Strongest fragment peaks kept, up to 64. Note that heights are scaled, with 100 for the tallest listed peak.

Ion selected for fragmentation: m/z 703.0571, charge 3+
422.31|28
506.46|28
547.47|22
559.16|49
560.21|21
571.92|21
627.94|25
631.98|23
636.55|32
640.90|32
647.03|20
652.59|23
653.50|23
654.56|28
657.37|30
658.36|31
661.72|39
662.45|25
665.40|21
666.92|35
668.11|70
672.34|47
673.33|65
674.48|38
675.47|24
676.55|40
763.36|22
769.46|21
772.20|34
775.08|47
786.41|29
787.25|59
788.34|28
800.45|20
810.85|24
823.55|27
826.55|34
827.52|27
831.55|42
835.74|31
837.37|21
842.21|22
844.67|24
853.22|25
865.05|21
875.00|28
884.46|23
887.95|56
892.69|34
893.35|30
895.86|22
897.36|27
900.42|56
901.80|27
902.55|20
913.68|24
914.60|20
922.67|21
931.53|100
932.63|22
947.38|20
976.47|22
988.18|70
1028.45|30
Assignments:
931.53  y15²⁺
988.18  y16²⁺
673.33  y5
900.42  y7
559.16  y4
775.08  y12²⁺ or b13²⁺
831.55  y13²⁺
661.72  b11²⁺
1028.45  y8
786.41  y6
422.31  y3
895.86  y14²⁺
560.21  y4 M+1
Proposed sequence: K[Label:2H(4)]LAELDEYLQNLNHIQR[Label:13C(6)]
Chance of being right: 0.99
Modifications: a SILAC label on K1 and a heavy SILAC label on R17; Theoretical neutral mass: 2106.1467 Da; Error: +1.3 ppm; Share of listed intensity explained: 29%; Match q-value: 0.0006; Protein: Cytoplasmic dynein 2 heavy chain 1 (DYNC2H1, Q8NCM8); Protein positions: 1331-1347; Species: Homo sapiens; Neutral mass: 2106.149 Da

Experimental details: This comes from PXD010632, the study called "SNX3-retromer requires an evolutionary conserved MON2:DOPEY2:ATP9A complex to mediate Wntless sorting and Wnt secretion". Derived from Homo sapiens. Recorded for this sample: strain: RPE-1; material: cell lysate; extract: GFP nanotrap immunoprecipitation; silac channels: GFP (light), GFP-SNX3 (medium), GFP-SNX12 (heavy). The sample was digested using trypsin. Data were collected with CID fragmentation on LTQ Orbitrap Velos. Fragment m/z values are accurate only to about 0.5.